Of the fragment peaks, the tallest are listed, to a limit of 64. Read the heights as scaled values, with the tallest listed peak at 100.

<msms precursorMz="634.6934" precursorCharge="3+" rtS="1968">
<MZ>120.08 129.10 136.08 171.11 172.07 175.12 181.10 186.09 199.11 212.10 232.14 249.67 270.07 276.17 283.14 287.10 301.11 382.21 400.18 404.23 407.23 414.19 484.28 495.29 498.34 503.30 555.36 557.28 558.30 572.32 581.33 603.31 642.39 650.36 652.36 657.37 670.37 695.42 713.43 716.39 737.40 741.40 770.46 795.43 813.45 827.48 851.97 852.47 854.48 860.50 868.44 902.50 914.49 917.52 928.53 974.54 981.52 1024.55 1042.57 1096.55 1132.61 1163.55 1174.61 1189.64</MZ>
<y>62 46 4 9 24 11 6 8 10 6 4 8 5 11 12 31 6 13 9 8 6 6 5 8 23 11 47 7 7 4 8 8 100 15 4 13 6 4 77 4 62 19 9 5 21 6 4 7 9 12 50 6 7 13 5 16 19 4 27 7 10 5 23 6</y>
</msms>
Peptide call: FKPNAVIGTGGFASGPLLR, 0.99
Molecular formula: C88H140N24O23 | Calculated mass: 1901.0523 Da | Mass error: +3.2 ppm | Bond coverage: 13 of 18 | Protein: UDP-N-acetylglucosamine--N-acetylmuramyl-(pentapeptide) pyrophosphoryl-undecaprenol N-acetylglucosamine transferase (murG, F0RDT3) | Residues: 94-112 | Observed mass: 1901.058 Da
Explained peaks:
y1+	175.12
y4+	498.34
y4++	249.67
y5+	555.36
y6+	642.39
y7+	713.43
y8+	860.50
y9+	917.52
y10+	974.54
y12+	1132.61
b2+	276.17
b5+	558.30
b6+	657.37
b7+	770.46
b8+	827.48
b9+	928.53
b11+	1042.57
b12+	1189.64
y7-H2O+	695.42
b10-H2O++	484.28
int(AV)	171.11
int(NA)	186.09
int(PN)	212.10
int(PNA)	283.14
int(PNAVI)	495.29
immonium F	120.08

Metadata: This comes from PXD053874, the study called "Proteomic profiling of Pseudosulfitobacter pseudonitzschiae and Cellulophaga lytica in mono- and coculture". The study covers Cellulophaga lytica and Pseudosulfitobacter pseudonitzschiae. Sample details: material: cells from agar colonies; medium: RMAR agar (1.2% agar). Digestion protease: trypsin. Acquisition: HCD on Orbitrap Exploris 480.